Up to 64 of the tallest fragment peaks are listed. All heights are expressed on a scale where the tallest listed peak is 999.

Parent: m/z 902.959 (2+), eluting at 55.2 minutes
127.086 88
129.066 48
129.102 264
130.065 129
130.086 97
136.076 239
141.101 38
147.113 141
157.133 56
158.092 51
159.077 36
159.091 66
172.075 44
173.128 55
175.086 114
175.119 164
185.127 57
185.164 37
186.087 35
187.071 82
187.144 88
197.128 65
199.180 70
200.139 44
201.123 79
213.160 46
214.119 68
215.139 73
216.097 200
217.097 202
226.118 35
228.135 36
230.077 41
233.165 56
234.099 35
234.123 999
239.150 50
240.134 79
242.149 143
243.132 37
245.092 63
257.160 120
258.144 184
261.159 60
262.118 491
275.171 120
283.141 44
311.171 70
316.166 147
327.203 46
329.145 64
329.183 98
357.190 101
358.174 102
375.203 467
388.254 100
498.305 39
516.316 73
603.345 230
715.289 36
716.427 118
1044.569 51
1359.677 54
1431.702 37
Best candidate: NFLAGEEDNVISQIQK [firm]
Modified residues: none
Monoisotopic mass: 1803.9003 Da
Explained intensity: 72%
Cleavages seen: 10 of 15
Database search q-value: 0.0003
Order not fixed by the main ion series: N1-F2, G5-E7, D8-V10
Fragment ions:
234.12: a2
262.12: b2
375.20: b3
129.10: y1-H2O
603.35: y5
216.10: int. SQ
258.14: y2-NH3
242.15: int. QI
147.11: y1
275.17: y2
257.16: y2-H2O
716.43: y6
358.17: b3-NH3
357.19: b3-H2O
388.25: y3
329.18: int. ISQ
130.09: y1-NH3
187.07: int. GE
201.12: int. IS
516.32: y4
311.17: int. ISQ-H2O
214.12: int. NV
329.15: int. DNV
245.09: b2-NH3
261.16: int. FL
185.13: int. LA
233.17: int. FL-CO
157.13: int. LA-CO
173.13: int. IS-CO
1359.68: y12
1044.57: y9
129.07: int. AG
213.16: int. VI
327.20: int. NVI
230.08: int. DN
498.31: y4-H2O
185.16: int. VI-CO
159.08: int. GE-CO

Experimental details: Proteins were digested with trypsin. Fragmentation mode: HCD.